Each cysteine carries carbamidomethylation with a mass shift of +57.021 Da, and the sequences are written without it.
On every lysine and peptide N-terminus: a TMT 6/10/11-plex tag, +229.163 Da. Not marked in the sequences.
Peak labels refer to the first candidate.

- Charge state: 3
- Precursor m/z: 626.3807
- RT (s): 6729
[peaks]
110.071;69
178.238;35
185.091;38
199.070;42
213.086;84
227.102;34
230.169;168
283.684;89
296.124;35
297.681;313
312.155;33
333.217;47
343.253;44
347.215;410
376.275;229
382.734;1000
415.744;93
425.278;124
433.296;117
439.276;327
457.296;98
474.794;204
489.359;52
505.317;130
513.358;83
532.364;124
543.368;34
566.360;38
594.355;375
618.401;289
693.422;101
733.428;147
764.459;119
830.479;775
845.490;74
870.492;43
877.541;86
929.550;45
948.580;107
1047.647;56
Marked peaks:
y1	376.275
y2	505.317
y3	618.401
y4	733.428
y5	830.479
y5++	415.744
y6	929.550
b1	343.253
b2	457.296
b3	594.355
b3++	297.681
b4	693.422
b4++	347.215
b5	764.459
b5++	382.734
b6	877.541
b6++	439.276
b7	948.580
b7++	474.794
b8	1047.647
a3	566.360
int. PD-CO	185.091
int. PD	213.086
int. VPD	312.155
imm H	110.071
tag ion	230.169
Ranked matches:
  LNHVAIAVPDLEK (0.99)
PTMs: only the fixed ones
Share of listed intensity explained: 85%
Cleavages seen: 12 of 12
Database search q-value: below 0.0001
Taxon: Felis catus
Neutral mass: 1876.120 Da

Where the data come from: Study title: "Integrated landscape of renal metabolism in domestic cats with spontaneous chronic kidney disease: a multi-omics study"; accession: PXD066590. Species sampled: Felis catus. The proteins were cleaved with trypsin. Spectra were acquired on Orbitrap Fusion Lumos.